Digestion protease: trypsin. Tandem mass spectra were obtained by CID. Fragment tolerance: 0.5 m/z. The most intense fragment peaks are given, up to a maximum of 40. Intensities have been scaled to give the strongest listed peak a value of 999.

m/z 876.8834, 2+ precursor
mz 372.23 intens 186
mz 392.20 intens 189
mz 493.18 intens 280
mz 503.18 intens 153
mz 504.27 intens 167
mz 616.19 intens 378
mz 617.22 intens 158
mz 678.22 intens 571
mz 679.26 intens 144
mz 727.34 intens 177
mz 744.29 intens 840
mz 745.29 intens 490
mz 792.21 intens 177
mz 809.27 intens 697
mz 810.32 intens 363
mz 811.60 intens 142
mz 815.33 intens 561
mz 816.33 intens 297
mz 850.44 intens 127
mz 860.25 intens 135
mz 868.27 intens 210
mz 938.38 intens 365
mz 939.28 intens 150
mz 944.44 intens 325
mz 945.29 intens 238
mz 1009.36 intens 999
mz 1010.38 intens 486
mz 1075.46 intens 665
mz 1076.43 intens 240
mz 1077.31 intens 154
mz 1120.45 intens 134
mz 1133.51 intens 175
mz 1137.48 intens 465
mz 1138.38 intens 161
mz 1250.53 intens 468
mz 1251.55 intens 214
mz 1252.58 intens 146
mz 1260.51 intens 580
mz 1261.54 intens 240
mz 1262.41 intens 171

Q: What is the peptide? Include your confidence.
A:
1. EEMILQAEMGQTC(cam)NV	0.99

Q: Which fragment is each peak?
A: 372.23 (b3-H2O+), 392.20 (y3+), 493.18 (y4+), 503.18 (b4+), 616.19 (b5+), 617.22 (b5+ M+1), 678.22 (y6+), 679.26 (y6+ M+1), 727.34 (b6-NH3+), 744.29 (b6+), 745.29 (b6+ M+1), 792.21 (y7-NH3+), 809.27 (y7+), 810.32 (y7+ M+1), 815.33 (b7+), 816.33 (b7+ M+1), 938.38 (y8+), 939.28 (y8+ M+1), 944.44 (b8+), 945.29 (b8+ M+1), 1009.36 (y9+), 1010.38 (y9+ M+1), 1075.46 (b9+), 1076.43 (b9+ M+1), 1120.45 (y10-NH3+), 1137.48 (y10+), 1138.38 (y10+ M+1), 1250.53 (y11+), 1251.55 (y11+ M+1), 1260.51 (b11+), 1261.54 (b11+ M+1)

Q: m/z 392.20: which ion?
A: m/z 392.20 = y3+; the last 3 residues (CNV), charge 1+.

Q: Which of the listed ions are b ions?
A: b4, b5, b6, b7, b8, b9 and b11.

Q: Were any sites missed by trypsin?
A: None were missed.